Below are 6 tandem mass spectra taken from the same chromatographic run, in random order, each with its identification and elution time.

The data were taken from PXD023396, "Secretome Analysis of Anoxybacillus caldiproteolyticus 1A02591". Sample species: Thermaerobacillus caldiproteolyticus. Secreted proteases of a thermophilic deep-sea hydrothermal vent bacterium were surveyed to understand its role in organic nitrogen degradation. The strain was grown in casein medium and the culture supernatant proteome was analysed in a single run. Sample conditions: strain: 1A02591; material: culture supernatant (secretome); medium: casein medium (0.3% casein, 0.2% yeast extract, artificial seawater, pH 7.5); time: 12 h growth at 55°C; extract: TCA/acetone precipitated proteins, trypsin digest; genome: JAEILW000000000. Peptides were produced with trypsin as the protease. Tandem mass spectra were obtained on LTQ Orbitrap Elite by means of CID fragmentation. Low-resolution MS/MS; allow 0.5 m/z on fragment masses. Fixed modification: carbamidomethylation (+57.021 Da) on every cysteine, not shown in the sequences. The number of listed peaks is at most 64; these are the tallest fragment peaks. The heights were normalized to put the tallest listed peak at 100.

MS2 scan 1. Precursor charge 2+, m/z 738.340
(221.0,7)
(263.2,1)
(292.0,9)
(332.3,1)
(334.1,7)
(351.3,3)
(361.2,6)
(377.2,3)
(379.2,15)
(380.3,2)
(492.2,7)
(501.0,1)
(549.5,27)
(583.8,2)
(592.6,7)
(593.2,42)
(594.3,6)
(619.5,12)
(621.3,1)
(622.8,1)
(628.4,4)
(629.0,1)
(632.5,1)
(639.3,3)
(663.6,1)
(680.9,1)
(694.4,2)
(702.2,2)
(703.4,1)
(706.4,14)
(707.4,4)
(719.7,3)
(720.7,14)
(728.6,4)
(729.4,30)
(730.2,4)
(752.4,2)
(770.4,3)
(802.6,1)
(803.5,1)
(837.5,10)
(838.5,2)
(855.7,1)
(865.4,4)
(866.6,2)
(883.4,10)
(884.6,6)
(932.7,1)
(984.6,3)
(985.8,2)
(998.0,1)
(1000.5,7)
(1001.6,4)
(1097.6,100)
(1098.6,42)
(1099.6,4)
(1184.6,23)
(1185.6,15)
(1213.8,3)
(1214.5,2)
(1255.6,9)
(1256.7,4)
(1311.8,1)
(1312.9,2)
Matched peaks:
377.2	y3 +TEK
492.2	y4 +D
593.2	y5 +T
706.4	y6 +I
837.5	y7 +M
1000.5	y8 +Y
1097.6	y9 +P
549.5	y9 2+
1184.6	y10 +S
1255.6	y11 +A
628.4	y11 2+
221.0	b2 +GY
292.0	b3 +A
379.2	b4 +S
639.3	b6 +PY
770.4	b7 +M
883.4	b8 +I
984.6	b9 +T
619.5	y11-H2O 2+
361.2	b4-H2O
621.3	b6-H2O
865.4	b8-H2O
351.3	a4
729.4	prec-H2O 2+
380.3	b4 13C
594.3	y5 13C
707.4	y6 13C
838.5	y7 13C
985.8	b9 13C
1001.6	y8 13C
1098.6	y9 13C
1185.6	y10 13C
1256.7	y11 13C
Proposed peptide: GYASPYMITDTEK
Reliability: very strong, 99%
Recorded at 66.7 min

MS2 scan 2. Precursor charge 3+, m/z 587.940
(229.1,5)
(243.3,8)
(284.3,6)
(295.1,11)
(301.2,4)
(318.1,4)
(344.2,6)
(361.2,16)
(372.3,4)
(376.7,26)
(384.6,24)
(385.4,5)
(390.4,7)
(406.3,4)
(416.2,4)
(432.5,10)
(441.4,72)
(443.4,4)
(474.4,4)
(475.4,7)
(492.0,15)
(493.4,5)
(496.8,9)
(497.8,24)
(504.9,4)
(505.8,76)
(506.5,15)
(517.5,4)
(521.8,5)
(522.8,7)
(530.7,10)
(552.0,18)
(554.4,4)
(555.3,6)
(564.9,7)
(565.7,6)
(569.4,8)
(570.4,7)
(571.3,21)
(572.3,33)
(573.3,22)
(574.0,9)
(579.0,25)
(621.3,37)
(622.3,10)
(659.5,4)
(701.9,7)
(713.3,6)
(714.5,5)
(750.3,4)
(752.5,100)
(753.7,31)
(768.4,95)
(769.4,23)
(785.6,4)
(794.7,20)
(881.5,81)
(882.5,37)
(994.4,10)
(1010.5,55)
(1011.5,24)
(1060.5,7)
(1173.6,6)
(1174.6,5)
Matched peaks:
361.2	y2 +WR
295.1	y4 2+ +PM
752.5	y5 +Y
376.7	y5 2+
994.4	y7 +LE
497.8	y7 2+
621.3	b6
768.4	b7 +F
384.6	b7 2+
441.4	b8 2+ +L
1010.5	b9 +E
505.8	b9 2+
1173.6	b10 +Y
794.7	b13 2+ +PMW
344.2	y2-NH3
474.4	y3-H2O
432.5	b8-H2O 2+
496.8	b9-H2O 2+
571.3	y8 2+ or y4-H2O
881.5	y6 or b8
622.3	b6 13C
769.4	b7 13C
1011.5	b9 13C
1174.6	b10 13C
Proposed peptide: HAPDEAFLEYPMWR
Reliability: very strong, 99%
Recorded at 85.3 min

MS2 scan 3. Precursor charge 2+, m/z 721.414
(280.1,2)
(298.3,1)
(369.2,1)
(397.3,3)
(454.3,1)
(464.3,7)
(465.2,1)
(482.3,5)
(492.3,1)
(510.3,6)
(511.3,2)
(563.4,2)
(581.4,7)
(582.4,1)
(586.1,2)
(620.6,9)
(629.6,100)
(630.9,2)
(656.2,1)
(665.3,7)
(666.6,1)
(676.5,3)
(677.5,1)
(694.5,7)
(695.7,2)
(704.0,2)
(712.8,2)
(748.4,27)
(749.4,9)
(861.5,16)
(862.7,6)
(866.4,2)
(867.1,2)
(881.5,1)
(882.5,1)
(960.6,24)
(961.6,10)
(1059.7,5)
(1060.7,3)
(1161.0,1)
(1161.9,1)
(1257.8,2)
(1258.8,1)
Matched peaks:
748.4	y6
861.5	y7 +I
960.6	y8 +V
1059.7	y9 +V
1257.8	y11 +PT
629.6	y11 2+
482.3	b5
581.4	b6 +V
694.5	b7 +I
620.6	y11-H2O 2+
464.3	b5-H2O
563.4	b6-H2O
676.5	b7-H2O
465.2	b5-H2O 13C
582.4	b6 13C
677.5	b7-H2O 13C
749.4	y6 13C
862.7	y7 13C
961.6	y8 13C
1060.7	y9 13C
1258.8	y11 13C
Proposed peptide: IAPTVVIPFGHYK
Reliability: very strong, 99%
Recorded at 83.3 min

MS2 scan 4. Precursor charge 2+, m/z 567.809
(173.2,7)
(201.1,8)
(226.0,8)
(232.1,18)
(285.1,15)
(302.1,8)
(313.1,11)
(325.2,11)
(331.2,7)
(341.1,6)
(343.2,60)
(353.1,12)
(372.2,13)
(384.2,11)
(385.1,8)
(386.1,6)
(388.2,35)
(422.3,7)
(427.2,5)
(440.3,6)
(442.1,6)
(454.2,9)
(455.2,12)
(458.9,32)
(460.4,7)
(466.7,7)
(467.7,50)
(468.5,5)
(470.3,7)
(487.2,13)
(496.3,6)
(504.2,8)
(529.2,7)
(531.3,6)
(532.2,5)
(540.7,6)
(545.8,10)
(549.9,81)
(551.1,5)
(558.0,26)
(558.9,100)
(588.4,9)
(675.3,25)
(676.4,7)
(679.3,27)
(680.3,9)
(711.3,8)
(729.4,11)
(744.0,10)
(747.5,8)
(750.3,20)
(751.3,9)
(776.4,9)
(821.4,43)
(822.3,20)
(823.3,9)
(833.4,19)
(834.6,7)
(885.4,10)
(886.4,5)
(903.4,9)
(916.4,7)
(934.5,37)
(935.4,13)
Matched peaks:
232.1	y2 +GR
388.2	y4 +GV
487.2	y5 +V
588.4	y6 +T
675.3	y7 +S
776.4	y8 +T
833.4	y9 +G
934.5	y10 +T
467.7	y10 2+
201.1	b2 +SI
302.1	b3 +T
747.5	b8
903.4	b10 +GV
313.1	y3-H2O
470.3	y5-NH3
916.4	y10-H2O
458.9	y10-H2O 2+
341.1	b4-H2O
442.1	b5-H2O
529.2	b6-H2O
729.4	b8-H2O
885.4	b10-H2O
173.2	a2
558.9	prec-H2O 2+
676.4	y7 13C
834.6	y9 13C
886.4	b10-H2O 13C
935.4	y10 13C
Proposed peptide: SITGTSTVGVGR
Reliability: very strong, 99%
Recorded at 40.6 min

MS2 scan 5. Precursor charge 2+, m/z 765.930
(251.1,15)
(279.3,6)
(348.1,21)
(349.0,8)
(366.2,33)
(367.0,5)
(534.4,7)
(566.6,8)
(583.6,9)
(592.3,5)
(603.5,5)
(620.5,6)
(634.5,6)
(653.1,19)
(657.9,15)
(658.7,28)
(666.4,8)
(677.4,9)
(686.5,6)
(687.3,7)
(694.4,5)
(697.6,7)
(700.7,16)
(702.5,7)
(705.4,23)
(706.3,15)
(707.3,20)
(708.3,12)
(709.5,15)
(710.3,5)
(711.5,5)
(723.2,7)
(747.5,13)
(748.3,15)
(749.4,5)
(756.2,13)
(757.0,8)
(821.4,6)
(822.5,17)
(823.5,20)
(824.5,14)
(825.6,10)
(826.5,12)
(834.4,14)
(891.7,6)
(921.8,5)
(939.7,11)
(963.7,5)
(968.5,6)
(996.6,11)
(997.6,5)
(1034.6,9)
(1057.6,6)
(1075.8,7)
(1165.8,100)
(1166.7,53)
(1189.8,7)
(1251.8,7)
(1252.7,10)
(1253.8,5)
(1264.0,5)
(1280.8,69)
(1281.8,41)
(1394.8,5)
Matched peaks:
826.5	y8
939.7	y9 +I
1165.8	y11 +PE
583.6	y11 2+
1280.8	y12 +D
251.1	b2 +HI
366.2	b3 +D
592.3	b5 +PE
705.4	b6 +I
834.4	b7 +E
1075.8	b9 +KL
1189.8	b11 +GG
700.7	b13 2+ +PI
348.1	b3-H2O
687.3	b6-H2O
1057.6	b9-H2O
677.4	a6
367.0	b3 13C
1166.7	y11 13C
1281.8	y12 13C
Proposed peptide: HIDPEIEKLGGPII
Reliability: very strong, 99%
Recorded at 84.1 min

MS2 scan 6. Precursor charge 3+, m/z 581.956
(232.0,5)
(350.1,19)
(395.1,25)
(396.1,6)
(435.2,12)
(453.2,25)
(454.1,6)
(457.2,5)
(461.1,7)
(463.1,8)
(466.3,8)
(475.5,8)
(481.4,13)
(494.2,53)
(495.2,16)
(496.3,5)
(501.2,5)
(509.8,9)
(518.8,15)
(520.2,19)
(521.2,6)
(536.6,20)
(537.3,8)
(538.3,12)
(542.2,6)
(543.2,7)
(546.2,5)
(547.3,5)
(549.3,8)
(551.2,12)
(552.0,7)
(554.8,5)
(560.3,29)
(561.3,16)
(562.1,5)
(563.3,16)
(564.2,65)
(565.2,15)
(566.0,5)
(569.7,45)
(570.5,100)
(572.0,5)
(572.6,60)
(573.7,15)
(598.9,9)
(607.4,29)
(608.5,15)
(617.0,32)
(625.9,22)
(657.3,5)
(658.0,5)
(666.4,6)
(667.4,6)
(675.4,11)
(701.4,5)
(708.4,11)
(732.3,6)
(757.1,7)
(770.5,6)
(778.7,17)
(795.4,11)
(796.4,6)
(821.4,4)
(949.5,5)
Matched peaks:
232.0	y2 +GR
395.1	y3 +Y
494.2	y4 +V
607.4	y5 +L
708.4	y6 +T
795.4	y7 +S
549.3	y10 2+ +SSQ
778.7	y15 2+
461.1	b5
821.4	b9
949.5	b10 +Q
475.5	b10 2+
518.8	b11 2+ +S
569.7	b12 2+ +T
625.9	b13 2+ +L
675.4	b14 2+ +V
757.1	b15 2+ +Y
501.2	b6-NH3
466.3	b10-H2O 2+
509.8	b11-H2O 2+
560.3	b12-H2O 2+
617.0	b13-H2O 2+
396.1	y3 13C
495.2	y4 13C
608.5	y5 13C
796.4	y7 13C
Proposed peptide: TSSGKGESSQSTLVYGR
Reliability: very strong, 99%
Recorded at 30.4 min